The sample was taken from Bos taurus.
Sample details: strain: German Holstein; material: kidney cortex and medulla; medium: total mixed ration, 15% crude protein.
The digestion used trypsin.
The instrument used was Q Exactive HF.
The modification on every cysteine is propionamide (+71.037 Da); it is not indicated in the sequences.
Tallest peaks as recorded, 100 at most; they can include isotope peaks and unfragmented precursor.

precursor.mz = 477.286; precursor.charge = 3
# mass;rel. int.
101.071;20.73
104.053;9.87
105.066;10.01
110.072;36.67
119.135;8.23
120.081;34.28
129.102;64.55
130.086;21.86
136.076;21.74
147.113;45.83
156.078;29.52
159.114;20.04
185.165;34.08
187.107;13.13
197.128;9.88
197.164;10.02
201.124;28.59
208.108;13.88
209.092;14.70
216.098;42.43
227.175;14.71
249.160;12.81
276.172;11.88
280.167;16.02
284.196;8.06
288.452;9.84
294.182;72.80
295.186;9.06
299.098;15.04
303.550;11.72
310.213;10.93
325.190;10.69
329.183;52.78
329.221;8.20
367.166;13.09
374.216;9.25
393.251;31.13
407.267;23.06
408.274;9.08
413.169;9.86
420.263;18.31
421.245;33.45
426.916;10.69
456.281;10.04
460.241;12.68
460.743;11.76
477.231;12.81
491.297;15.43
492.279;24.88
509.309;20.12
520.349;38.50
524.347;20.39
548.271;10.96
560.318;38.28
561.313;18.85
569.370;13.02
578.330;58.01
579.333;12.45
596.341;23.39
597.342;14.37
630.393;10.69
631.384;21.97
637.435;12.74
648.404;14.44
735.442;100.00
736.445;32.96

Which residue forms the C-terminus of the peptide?
The residue is lysine (K).

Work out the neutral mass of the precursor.
It is 1428.836 Da, since (m/z − 1.00728) × 3 gives that value.

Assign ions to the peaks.
101.071  a(1)
120.081  Imm-F
129.102  y(1)-H2O
130.086  y(1)-NH3
147.113  y(1)
159.114  int SV-CO
187.107  int SV
197.128  int PV
208.108  b(2)-H2O
209.092  b(2)-NH3
216.098  int SQ
227.175  int LI
276.172  y(2)-H2O
284.196  int VIA
294.182  y(2)
295.186  y(2) isotope
310.213  int PVI
325.190  b(3)
329.183  int SQL
407.267  y(3)
408.274  y(3) isotope
420.263  b(4)-H2O
421.245  b(4)-NH3
491.297  b(5)-H2O
492.279  b(5)-NH3
509.309  b(5)
520.349  y(4)
578.330  b(6)-H2O
579.333  b(6)-H2O isotope
596.341  b(6)
597.342  b(6) isotope
631.384  y(5)-NH3
648.404  y(5)
735.442  y(6)
736.445  y(6) isotope

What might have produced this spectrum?
QPVIASVSQLIFK [0.99]